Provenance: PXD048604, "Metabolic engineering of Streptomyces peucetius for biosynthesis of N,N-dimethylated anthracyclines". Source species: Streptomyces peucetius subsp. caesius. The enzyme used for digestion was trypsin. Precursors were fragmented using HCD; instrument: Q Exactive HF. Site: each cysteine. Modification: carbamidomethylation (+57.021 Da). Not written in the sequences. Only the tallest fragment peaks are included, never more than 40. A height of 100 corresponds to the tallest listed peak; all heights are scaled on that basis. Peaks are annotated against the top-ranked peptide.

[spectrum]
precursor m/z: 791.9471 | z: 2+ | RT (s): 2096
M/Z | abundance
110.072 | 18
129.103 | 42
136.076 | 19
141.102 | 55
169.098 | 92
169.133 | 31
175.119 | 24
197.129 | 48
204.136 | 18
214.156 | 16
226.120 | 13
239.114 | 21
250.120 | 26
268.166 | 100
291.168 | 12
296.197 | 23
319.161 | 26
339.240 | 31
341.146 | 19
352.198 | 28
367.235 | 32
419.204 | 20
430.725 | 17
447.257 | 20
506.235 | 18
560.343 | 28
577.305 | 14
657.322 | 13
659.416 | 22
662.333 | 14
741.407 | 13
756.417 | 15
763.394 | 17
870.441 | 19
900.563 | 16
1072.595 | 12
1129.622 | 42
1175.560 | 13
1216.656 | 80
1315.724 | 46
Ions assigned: 204.136 = y_2 +GK, 319.161 = y_3 +D, 447.257 = y_4 +K, 560.343 = y_5 +L, 659.416 = y_6 +V, 900.563 = y_9 +AAV, 1072.595 = y_11 +GD, 1129.622 = y_12 +G, 1216.656 = y_13 +S, 1315.724 = y_14 +V, 756.417 = y_16++ +PV, 169.098 = b_2 +AP, 268.166 = b_3 +V, 367.235 = b_4 +V, 129.103 = y_1-H2O, 141.102 = a_2, 339.240 = a_4, 169.133 = int PV-CO, 197.129 = int PV, 296.197 = int PVV
Proposed sequence: APVVSGGDAAVVLKDGK (0.99)
Intensity explained: 69%
Cleavages seen: 12 of 16
Protein match: ABC transporter substrate-binding protein (OGH68_29310, A0ABY6IDS2)
Position in protein: 319-335
Organism: Streptomyces peucetius
Neutral mass: 1581.880 Da
Residues whose order the peaks leave open: G7-D8, A9-V11, G16-K17